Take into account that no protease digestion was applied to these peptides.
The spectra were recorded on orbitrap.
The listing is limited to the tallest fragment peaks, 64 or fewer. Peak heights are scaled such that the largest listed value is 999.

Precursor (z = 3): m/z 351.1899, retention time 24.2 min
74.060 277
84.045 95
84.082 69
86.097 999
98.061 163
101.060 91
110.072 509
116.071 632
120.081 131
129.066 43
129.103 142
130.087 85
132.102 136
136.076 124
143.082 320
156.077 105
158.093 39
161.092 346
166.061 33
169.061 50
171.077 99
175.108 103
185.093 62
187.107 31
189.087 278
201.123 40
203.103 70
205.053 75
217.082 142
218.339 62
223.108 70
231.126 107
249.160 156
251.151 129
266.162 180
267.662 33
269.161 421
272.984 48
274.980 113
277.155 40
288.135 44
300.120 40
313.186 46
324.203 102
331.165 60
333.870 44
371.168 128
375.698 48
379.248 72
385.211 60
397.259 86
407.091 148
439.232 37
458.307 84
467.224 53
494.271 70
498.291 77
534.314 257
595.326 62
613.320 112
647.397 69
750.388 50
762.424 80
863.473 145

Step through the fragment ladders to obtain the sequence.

A neutral mass of 1050.548 Da follows from the precursor at m/z 351.1899 with charge 3+.

y ions: C-terminus first, starting mass water plus a proton (19.018):
y1 132.102: +113.084 = L/I
y2 269.161: +137.059 = H
y3 397.259: +128.098 = K
y4 534.314: +137.055 = H
y5 647.397: +113.083 = L/I
y6 762.424: +115.027 = D
y7 863.473: +101.049 = T
Remaining mass between the last y ion and MH+: 188.08 = possibly S + T (order not shown)

So far the sequence reads {188.08}TDLHKHL, with masses in place of the unread parts. Read L as L or I.

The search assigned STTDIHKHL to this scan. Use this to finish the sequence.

Gap 188.08 -> ST (188.080)
Whole peptide: calculated 1050.546 Da, measured 1050.548.

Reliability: 0.99
Peak labels: 74.060 immonium T, 84.082 immonium K-NH3, 86.097 immonium L/I, 110.072 immonium H, 132.102 y(1), 161.092 a(2), 171.077 b(2)-H2O, 175.108 internal-TT-CO, 185.093 internal-TT-H2O, 189.087 b(2), 203.103 internal-TT, 217.082 internal-TD, 251.151 y(2)-H2O, 266.162 internal-HK, 267.662 y(4)++, 269.161 y(2), 324.203 y(5)++, 379.248 y(3)-H2O, 397.259 y(3), 467.224 internal-TDIH, 494.271 internal-DIHK, 534.314 y(4), 647.397 y(5), 762.424 y(6), 863.473 y(7)